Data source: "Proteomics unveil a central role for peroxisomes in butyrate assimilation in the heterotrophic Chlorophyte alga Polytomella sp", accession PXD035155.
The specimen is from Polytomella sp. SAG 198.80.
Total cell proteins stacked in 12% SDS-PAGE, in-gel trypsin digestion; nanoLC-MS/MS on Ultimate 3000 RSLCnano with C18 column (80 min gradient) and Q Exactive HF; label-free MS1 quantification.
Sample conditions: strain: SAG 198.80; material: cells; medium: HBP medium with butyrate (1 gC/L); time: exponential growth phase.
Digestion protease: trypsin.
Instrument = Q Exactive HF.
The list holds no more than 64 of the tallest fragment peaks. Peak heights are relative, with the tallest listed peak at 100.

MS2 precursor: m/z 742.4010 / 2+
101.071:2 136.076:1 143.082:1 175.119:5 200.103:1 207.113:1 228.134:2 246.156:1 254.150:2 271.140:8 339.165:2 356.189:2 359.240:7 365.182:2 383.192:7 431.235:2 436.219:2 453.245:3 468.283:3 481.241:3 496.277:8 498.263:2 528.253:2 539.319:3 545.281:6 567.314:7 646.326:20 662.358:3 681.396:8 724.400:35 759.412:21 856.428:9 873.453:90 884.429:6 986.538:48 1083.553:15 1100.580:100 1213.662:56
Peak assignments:
175.119,y1 +R
246.156,y2 +A
431.235,y4 +GQ
545.281,y5 +N
646.326,y6 +T
759.412,y7 +L
873.453,y8 +N
986.538,y9 +I
1100.580,y10 +N
1213.662,y11 +L
143.082,b2 +AA
271.140,b3 +Q
498.263,b5 +LN
528.253,y5-NH3
856.428,y8-NH3
1083.553,y10-NH3
662.358,y12-H2O++
481.241,b5-NH3
200.103,int AQ
228.134,int LN
101.071,imm. Q
Suggested sequence: AAQLNINLTNGQAR [0.99]
Mods: none
Calculated mass: 1482.7903 Da
Precursor mass error: -1.9 ppm
Precursor neutral mass: 1482.787 Da
Order not fixed by the main ion series: G11-Q12